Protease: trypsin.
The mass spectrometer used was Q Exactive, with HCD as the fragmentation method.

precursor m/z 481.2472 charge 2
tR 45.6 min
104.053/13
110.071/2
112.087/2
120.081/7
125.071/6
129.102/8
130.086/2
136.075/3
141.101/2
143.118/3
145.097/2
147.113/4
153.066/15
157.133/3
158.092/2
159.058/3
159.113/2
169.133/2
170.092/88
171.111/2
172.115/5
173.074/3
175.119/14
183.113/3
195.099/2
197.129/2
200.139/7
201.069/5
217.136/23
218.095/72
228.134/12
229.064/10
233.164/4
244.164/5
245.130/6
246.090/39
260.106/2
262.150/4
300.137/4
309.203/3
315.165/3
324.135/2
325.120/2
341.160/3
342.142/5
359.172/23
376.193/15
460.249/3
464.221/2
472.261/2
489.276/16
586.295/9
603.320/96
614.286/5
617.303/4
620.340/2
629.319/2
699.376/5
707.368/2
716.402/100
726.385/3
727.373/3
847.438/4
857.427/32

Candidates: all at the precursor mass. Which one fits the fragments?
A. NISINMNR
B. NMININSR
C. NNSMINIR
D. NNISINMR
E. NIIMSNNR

Result: B, NMININSR. The b and y ion matches total 4 for A, 10 for B, 2 for C, 2 for D and 4 for E.

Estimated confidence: 99%
Assigned peaks:
175.119,y1
262.150,y2
376.193,y3
489.276,y4
603.320,y5
716.402,y6
847.438,y7
246.090,b2
359.172,b3
586.295,b5
158.092,y1-NH3
699.376,y6-NH3
229.064,b2-NH3
341.160,b3-H2O
218.095,a2
200.139,int. IN-CO
217.136,int. MI-CO
228.134,int. IN
245.130,int. MI
315.165,int. INS
104.053,immonium M
112.087,immonium R-NH3